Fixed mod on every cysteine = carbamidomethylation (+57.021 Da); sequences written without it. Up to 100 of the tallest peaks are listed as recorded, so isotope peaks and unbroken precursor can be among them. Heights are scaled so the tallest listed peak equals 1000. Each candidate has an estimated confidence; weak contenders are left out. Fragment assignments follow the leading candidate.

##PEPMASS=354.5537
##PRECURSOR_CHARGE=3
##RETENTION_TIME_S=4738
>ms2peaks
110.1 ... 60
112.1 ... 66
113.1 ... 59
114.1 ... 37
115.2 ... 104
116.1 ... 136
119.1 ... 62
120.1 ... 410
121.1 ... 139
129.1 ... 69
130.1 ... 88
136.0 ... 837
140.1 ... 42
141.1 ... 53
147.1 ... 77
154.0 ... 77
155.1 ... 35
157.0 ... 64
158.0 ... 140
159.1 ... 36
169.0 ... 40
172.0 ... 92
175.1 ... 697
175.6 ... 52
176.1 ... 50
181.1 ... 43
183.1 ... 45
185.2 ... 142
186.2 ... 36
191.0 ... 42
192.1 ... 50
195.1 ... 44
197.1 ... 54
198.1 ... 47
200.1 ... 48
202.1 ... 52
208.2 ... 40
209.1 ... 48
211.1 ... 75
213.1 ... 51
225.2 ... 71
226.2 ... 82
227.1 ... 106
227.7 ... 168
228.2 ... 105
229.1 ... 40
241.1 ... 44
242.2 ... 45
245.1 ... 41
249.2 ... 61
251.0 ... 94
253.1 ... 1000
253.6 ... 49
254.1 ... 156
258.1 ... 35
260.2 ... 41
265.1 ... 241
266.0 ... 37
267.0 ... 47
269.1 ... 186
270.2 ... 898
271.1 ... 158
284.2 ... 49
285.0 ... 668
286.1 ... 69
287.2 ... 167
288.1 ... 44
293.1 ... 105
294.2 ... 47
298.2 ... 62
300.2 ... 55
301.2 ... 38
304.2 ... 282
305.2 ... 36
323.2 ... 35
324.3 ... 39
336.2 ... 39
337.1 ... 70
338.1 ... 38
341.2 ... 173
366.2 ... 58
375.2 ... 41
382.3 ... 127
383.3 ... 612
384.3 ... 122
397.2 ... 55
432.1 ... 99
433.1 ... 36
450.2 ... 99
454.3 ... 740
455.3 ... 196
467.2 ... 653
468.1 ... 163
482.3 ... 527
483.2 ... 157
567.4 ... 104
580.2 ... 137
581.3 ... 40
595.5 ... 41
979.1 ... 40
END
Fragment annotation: imm(Y) = 136.0; y1-NH3 = 158.0; y1 = 175.1; b2-NH3 = 253.1; b2 = 270.2; y2-NH3 = 287.2; b5^2 = 298.2; y2 = 304.2; b3-NH3 = 366.2; b3 = 383.3; b3 M+1 = 384.3; y3-NH3 = 450.2; y3 = 467.2; y3 M+1 = 468.1; b4 = 482.3; b4 M+1 = 483.2; y4 = 580.2; y4 M+1 = 581.3; b5 = 595.5
Likeliest peptide: LRLVIYER
Match probability: 0.99
Could also be: -
Modifications: none; Precursor mass error: -0.0 ppm; Backbone bonds with an ion: 6 of 7; Order not shown by the fragments: L1-R2

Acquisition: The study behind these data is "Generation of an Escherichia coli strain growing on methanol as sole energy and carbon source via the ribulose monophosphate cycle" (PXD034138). The sample derives from Escherichia coli. Experimental condition: material: cells. Digestion was done with trypsin. The measurements were made on Orbitrap Fusion Lumos. Fragment masses are of low resolution, good to about 0.5 m/z.